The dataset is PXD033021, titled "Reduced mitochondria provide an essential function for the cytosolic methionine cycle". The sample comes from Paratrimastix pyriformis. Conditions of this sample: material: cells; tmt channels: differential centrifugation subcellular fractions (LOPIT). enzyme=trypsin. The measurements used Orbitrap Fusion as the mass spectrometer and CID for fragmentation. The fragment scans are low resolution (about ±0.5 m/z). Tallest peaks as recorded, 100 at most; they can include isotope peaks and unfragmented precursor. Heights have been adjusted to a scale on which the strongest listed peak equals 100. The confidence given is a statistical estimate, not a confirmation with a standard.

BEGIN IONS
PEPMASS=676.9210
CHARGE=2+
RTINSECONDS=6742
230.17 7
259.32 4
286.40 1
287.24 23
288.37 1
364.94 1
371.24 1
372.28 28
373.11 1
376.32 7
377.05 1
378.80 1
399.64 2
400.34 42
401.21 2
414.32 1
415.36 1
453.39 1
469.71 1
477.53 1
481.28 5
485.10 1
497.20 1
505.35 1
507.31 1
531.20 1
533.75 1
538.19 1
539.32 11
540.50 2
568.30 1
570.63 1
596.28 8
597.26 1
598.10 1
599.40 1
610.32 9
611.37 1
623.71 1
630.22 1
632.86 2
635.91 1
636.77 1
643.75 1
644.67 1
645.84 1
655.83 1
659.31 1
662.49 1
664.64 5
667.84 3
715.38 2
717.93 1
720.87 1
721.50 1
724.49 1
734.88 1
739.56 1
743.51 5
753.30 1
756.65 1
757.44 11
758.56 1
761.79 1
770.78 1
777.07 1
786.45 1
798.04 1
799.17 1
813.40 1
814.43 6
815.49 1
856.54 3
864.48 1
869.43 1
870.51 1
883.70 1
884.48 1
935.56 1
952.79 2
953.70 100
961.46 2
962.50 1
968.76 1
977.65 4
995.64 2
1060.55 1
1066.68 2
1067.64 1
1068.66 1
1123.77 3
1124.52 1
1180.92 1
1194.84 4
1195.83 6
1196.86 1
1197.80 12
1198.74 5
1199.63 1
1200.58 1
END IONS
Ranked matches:
  (tmt)-GIPVFAYK(tmt), almost certain
Mods: a TMT 6/10/11-plex tag on the N-terminus and a TMT 6/10/11-plex tag on K8
Molecular formula: C61[13C]8H107N11[15N]2O14
Calculated monoisotopic mass: 1351.8270 Da
Matched intensity: 70%
Cleavages seen: 7 of 7
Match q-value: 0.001
Organism: Paratrimastix pyriformis
Measured neutral mass: 1351.827 Da
Termini: one end was not made by the enzyme
Order not shown by the fragments: none
Annotation: 376.32: y1+ | 539.32: y2+ | 610.32: y3+ | 757.44: y4+ | 856.54: y5+ | 953.70: y6+ | 287.24: b1+ | 400.34: b2+ | 596.28: b4+ | 743.51: b5+ | 814.43: b6+ | 977.65: b7+ | 259.32: a1+ | 372.28: a2+ | 401.21: b2+ iso1 | 540.50: y2+ iso1 | 597.26: b4+ iso1 | 611.37: y3+ iso1 | 758.56: y4+ iso1 | 815.49: b6+ iso1